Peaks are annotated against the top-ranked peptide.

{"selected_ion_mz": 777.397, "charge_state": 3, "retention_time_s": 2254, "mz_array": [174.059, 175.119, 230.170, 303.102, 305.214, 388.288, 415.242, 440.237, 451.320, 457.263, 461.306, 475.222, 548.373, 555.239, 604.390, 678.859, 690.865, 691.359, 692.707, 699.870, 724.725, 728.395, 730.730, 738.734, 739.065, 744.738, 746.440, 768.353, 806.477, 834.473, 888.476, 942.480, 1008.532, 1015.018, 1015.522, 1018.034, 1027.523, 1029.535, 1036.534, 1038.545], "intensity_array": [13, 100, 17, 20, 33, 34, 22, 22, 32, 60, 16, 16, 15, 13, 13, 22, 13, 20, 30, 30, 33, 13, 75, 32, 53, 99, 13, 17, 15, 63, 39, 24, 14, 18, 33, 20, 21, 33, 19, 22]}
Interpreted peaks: 175.119 is y1 +R; 555.239 is y4 +S(ph)GR; 174.059 is b1 +(ac)-M; 303.102 is b2 +E; 834.473 is b4 +VK(tmtpro); 888.476 is b13(2+); 457.263 is y4-H3PO4; 699.870 is y13-H3PO4(2+); 806.477 is a4; 744.738 is p-H3PO4(3+); 305.214 is tag ion
Rank 1: (ac)-MEVK(tmtpro)PPPGRPQPDS(ph)GRR (probable)
Modified residues: acetylation on the N-terminus, a TMTpro tag on K4 and phosphorylation on S14
Calculated monoisotopic mass: 2329.1687 Da
Explained intensity: 41%
Bond coverage: 5 of 16
Precursor neutral mass: 2329.169 Da
Order not shown by the fragments: V3-K4, P5-D13, S14-R16

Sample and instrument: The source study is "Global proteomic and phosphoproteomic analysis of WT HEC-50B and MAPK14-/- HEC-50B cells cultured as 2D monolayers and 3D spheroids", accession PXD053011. The analysed material came from Homo sapiens. The digest was prepared with trypsin. MS2 spectra: HCD, acquired on Orbitrap Exploris 480.